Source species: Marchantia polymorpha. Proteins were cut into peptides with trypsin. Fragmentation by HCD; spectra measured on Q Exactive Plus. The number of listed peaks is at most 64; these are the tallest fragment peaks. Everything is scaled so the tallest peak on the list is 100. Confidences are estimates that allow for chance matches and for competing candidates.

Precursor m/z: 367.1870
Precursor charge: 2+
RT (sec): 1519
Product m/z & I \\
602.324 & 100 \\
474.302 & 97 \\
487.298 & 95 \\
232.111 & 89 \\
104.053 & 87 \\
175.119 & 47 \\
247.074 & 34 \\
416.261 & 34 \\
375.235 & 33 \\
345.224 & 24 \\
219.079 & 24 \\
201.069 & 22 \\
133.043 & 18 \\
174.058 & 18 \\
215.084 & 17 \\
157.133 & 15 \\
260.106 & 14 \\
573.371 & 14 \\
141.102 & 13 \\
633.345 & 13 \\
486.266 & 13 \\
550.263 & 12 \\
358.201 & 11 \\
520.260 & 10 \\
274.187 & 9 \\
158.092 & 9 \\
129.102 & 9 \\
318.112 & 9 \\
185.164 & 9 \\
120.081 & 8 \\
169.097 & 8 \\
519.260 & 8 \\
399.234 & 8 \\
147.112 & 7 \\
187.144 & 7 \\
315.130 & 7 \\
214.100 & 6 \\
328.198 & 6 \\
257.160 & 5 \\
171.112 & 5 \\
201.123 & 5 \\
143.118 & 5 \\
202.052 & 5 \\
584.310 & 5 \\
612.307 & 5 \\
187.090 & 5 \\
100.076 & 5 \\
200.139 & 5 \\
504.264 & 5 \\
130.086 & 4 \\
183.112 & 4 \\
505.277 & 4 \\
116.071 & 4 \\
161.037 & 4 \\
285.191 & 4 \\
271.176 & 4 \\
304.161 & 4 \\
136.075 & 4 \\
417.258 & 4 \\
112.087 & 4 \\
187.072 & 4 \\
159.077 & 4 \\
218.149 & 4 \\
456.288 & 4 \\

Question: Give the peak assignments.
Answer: 175.119: y1 +R | 345.224: y3 +GL | 416.261: y4 +A | 487.298: y5 +A | 602.324: y6 +D | 247.074: b2 +MD | 318.112: b3 +A | 158.092: y1-NH3 | 271.176: y2-NH3 | 328.198: y3-NH3 | 399.234: y4-NH3 | 584.310: y6-H2O | 219.079: a2 | 143.118: int GL-CO | 159.077: int DA-CO | 171.112: int GL | 187.072: int DA | 315.130: int DAAG | 104.053: immonium M | 112.087: immonium R-NH3

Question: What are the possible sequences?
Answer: MDAAGLR, 99%

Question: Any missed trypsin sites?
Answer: No missed cleavages.

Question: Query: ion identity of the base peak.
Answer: Peak m/z 602.324 -> y6: the last 6 residues (DAAGLR), charge 1+.

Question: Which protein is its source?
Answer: Threonine dehydratase (AXG93_1593s1480, A0A176WMA9), residues 575 to 581 (not unique: other genes encoding it, 1).

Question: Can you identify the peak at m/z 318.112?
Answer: The ion observed at m/z 318.112 is b3. It represents the first 3 residues (MDA), charge 1+.